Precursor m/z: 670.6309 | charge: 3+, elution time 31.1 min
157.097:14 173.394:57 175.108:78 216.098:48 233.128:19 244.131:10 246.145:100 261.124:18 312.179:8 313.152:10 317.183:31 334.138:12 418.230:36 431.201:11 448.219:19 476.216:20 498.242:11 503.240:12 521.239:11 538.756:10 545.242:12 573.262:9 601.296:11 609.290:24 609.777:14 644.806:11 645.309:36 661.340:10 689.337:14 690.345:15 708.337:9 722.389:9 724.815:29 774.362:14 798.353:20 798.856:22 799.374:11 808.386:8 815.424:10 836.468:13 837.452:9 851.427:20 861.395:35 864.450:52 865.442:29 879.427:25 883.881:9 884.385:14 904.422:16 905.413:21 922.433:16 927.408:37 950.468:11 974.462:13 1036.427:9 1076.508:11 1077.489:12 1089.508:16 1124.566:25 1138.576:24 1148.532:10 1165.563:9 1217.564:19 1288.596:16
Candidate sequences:
1. GVSGNFC(cam)AGADLSEFGEHR (0.99)
PTMs: carbamidomethylation on C7
Chemical formula: C84H124N26O30S
Intensity explained: 30%
Bonds covered: 13 of 18
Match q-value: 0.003
Protein's organism: Ferrimicrobium acidiphilum
Observed mass: 2008.871 Da
Annotation: 157.097 = b2, 244.131 = b3, 312.179 = y2, 431.201 = y7++, 498.242 = y4, 545.242 = y9++, 609.290 = y11++, 644.806 = y12++, 645.309 = y5, 724.815 = y13++, 774.362 = y6, 798.353 = y14++, 798.856 = y14++ 13C, 861.395 = y7, 883.881 = y16++, 884.385 = y16++ 13C, 927.408 = y17++, 974.462 = y8, 1036.427 = b11, 1089.508 = y9, 1217.564 = y11, 1288.596 = y12

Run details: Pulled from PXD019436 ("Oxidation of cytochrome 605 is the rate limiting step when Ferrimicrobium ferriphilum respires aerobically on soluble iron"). The sample was prepared from Ferrimicrobium acidiphilum DSM 19497. Conditions of this sample: run type: fraction series; strain: DSM 19497; material: cells; fraction: basic reverse phase fraction 07. The proteins were cleaved with trypsin. MS instrument: Orbitrap Fusion | fragmentation: HCD.